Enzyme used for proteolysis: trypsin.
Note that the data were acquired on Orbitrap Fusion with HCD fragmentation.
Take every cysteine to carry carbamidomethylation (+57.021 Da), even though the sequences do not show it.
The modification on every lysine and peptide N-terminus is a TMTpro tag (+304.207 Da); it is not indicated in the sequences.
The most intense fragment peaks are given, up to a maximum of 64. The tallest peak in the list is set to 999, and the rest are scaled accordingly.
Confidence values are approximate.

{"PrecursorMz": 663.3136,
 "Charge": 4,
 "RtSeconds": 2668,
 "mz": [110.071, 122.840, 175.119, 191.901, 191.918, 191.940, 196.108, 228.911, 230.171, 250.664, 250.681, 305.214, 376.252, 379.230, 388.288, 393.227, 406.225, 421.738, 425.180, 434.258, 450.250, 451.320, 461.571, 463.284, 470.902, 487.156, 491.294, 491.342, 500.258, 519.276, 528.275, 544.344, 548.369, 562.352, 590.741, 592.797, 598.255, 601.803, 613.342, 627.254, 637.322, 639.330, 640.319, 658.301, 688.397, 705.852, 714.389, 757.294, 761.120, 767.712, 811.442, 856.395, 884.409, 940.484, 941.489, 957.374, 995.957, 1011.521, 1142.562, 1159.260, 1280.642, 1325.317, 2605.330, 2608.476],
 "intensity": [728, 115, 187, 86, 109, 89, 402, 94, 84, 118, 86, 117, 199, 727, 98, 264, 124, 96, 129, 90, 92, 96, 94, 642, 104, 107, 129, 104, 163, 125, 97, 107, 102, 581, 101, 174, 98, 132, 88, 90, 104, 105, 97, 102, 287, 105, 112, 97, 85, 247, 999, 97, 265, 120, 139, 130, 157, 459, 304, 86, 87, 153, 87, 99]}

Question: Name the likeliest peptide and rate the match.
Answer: ASVGS[Phospho]PGGSSEAHMAEPTLSTHR
Match probability: 99%

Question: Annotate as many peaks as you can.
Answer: 811.442 y7; 110.071 imm. H; 463.284 b2; 562.352 b3; 1011.521 y9; 1142.562 y10; 688.397 b5-H3PO4; 884.409 y17^2+; 376.252 b1; 175.119 y1; 500.258 y4; 995.957 y20-H3PO4^2+; 941.489 y8 isotope; 425.180 int SEAH; 406.225 y7^2+; 940.484 y8; 305.214 intact tag; 714.389 y6; 544.344 b3-H2O; 705.852 b13-H3PO4^2+; 640.319 y11^2+; 613.342 y5

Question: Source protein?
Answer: Signal-induced proliferation-associated 1-like protein 3 (Sipa1l3, G3X9J0), residues 440 to 462.

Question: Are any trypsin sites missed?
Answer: Zero missed sites.

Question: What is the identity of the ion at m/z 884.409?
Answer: m/z 884.409 is y17^2+: the last 17 residues (GGSSEAHMAEPTLSTHR), charge 2+.